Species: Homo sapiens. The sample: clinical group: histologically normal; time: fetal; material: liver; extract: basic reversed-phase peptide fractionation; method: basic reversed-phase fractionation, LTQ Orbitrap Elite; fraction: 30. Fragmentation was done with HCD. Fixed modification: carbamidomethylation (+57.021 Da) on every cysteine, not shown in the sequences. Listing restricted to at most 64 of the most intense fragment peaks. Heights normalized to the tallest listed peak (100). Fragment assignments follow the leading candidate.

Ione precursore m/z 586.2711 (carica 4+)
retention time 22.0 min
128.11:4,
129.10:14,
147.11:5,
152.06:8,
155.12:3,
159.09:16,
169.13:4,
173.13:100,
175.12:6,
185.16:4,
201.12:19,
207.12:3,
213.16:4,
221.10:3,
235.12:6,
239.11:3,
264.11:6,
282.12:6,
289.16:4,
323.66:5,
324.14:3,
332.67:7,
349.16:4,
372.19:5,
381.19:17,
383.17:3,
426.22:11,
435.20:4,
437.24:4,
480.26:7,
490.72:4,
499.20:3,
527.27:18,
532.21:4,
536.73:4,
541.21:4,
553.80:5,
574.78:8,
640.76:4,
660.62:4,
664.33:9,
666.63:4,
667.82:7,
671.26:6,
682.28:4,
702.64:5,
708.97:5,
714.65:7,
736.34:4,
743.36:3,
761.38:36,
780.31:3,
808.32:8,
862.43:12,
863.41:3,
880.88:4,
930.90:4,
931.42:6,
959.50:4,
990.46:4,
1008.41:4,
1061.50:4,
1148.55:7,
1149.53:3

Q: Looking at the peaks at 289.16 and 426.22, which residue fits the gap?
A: The step is 137.06; histidine (H) has residue mass 137.06 and matches it.

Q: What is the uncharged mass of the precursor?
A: 2341.055 Da, where the mass equals 4 times (m/z − 1.00728).

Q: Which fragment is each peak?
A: 175.12 = y1; 289.16 = y2; 426.22 = y3; 527.27 = y4; 664.33 = y5; 332.67 = y5++; 761.38 = y6; 381.19 = y6++; 862.43 = y7; 1148.55 = y10; 574.78 = y10++; 667.82 = y11++; 736.34 = y12++; 666.63 = y16+++; 714.65 = y18+++; 201.12 = b2; 323.66 = y5-H2O++; 743.36 = y6-H2O; 372.19 = y6-H2O++; 173.13 = a2; 207.12 = internal PH-CO; 221.10 = internal HT-H2O; 235.12 = internal PH; 239.11 = internal HT; 264.11 = internal SGH-H2O; 282.12 = internal SGH; 324.14 = internal HW; 383.17 = internal SGHT; 159.09 = immonium W

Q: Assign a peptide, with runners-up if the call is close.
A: TVSGHTCQHWSAQTPHTHNR - 99%